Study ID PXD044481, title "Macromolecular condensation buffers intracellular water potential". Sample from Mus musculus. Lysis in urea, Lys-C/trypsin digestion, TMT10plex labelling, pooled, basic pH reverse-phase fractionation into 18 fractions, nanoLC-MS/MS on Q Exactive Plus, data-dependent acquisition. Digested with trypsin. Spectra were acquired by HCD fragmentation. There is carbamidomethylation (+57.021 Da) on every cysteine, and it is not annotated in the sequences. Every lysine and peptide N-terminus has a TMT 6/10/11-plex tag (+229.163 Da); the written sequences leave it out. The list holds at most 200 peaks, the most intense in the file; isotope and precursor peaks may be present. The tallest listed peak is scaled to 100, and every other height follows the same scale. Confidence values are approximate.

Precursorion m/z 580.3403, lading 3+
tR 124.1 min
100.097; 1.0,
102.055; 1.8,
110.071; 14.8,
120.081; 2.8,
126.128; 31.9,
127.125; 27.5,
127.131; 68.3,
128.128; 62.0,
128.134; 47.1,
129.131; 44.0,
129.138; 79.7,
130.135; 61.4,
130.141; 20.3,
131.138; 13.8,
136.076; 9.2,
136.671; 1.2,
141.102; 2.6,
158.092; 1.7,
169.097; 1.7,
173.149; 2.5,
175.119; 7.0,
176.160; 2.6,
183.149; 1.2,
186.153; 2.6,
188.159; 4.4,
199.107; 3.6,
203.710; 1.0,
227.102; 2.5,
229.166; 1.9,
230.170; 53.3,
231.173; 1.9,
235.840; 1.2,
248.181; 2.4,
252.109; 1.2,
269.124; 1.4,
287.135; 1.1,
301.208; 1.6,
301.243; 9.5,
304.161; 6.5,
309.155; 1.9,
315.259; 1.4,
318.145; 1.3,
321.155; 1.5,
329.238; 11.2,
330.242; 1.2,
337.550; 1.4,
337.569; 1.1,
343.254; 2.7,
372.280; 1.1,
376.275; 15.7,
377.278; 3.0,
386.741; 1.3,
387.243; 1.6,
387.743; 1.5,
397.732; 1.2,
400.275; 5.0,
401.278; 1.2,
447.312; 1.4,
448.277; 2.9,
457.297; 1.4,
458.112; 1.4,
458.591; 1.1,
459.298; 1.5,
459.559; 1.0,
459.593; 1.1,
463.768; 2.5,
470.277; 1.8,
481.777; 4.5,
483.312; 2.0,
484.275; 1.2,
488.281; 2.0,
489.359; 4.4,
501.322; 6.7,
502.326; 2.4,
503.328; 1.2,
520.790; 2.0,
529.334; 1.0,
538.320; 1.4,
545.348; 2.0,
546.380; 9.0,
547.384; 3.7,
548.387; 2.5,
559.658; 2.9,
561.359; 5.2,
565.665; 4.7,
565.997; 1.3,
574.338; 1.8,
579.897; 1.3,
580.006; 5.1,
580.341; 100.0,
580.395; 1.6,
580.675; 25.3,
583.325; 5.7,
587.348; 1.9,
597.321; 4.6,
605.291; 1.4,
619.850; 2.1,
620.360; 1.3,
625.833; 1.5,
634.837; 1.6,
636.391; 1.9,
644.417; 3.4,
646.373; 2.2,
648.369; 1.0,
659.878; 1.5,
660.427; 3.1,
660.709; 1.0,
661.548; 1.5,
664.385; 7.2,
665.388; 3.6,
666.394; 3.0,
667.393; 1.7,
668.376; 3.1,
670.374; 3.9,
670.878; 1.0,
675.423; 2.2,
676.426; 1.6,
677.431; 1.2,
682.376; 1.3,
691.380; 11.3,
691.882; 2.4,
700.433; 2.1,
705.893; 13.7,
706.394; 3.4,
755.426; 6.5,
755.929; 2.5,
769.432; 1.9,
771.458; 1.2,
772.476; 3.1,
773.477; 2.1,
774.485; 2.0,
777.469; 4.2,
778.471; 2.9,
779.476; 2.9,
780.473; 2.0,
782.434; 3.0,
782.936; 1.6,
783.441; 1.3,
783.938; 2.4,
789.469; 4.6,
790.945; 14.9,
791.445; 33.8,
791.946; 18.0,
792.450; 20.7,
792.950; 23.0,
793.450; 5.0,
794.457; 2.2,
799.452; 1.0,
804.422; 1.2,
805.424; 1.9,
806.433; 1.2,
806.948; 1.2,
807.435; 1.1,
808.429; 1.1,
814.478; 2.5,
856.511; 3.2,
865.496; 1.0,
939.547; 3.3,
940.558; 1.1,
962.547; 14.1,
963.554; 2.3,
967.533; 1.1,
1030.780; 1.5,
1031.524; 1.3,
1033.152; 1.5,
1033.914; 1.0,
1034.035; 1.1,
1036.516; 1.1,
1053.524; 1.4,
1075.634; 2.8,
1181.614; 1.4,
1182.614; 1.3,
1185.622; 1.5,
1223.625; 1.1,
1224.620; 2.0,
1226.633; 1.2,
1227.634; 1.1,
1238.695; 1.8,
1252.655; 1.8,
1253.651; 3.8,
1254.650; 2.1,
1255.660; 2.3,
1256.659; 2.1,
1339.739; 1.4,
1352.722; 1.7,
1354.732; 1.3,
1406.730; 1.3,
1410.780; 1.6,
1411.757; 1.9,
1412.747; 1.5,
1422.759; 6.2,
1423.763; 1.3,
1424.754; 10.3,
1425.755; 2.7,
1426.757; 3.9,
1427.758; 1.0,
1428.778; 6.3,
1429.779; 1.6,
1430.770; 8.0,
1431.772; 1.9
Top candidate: not identified